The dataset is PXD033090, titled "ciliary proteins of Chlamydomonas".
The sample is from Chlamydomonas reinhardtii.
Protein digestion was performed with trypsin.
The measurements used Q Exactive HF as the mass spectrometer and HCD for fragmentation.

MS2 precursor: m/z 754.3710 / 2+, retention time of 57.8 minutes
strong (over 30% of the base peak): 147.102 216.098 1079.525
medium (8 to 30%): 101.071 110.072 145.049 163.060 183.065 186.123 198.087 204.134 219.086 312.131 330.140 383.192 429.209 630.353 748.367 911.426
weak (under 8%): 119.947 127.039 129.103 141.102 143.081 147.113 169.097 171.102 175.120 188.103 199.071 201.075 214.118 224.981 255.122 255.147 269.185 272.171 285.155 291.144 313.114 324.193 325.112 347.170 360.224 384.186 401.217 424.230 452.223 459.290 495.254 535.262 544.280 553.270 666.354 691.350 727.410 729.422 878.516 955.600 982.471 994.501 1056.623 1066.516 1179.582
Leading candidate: NTNVPAYGFGSQPR (confident, 99%)
PTMs: none; Calculated monoisotopic mass: 1506.7215 Da; Error: +3.9 ppm; Backbone bonds with an ion: 10 of 13; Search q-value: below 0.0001; Organism: Chlamydomonas reinhardtii; Order not shown by the fragments: N1-T2, G10-Q12
Labelled peaks:
101.071,immonium Q
141.102,internal PA-CO
169.097,internal PA
175.120,y1
186.123,internal NV-CO
188.103,a2
198.087,b2-H2O
199.071,b2-NH3
214.118,internal NV
216.098,b2
255.147,y2-NH3
272.171,y2
312.131,b3-H2O
313.114,b3-NH3
330.140,b3
429.209,b4
544.280,y5
691.350,y6
748.367,y7
911.426,y8
982.471,y9
1079.525,y10